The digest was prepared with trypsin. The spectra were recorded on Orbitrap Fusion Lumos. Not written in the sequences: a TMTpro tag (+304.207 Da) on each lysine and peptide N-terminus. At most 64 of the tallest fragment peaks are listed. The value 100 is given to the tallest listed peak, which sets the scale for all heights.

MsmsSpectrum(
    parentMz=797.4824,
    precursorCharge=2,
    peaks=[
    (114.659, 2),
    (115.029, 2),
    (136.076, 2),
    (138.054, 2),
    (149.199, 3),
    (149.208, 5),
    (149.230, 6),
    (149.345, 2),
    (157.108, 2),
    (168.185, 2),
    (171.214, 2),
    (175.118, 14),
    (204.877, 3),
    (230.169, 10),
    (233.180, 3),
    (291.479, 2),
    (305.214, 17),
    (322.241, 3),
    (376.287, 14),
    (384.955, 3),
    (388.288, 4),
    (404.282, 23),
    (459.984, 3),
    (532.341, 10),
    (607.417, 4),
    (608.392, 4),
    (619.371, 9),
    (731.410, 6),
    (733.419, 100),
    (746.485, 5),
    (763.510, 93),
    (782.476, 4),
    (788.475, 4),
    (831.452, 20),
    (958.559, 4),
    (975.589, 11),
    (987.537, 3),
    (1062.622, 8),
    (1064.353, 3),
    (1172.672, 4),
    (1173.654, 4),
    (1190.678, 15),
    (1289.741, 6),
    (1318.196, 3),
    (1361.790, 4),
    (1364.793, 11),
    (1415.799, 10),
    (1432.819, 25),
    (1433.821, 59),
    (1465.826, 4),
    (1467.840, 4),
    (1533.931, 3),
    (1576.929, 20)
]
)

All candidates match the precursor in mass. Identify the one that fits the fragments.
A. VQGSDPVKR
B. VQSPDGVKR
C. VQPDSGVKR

B (VQSPDGVKR).

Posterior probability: 99%
Interpreted peaks:
157.108	y1-H2O
175.118	y1
305.214	cleaved tag
376.287	a1
404.282	b1
532.341	b2
607.417	y2
619.371	b3
746.485	y4-NH3
763.510	y4
788.475	precursor-H2O^2
831.452	b5
958.559	y6-NH3
975.589	y6
987.537	b7
1062.622	y7
1172.672	y8-H2O
1173.654	y8-NH3
1190.678	y8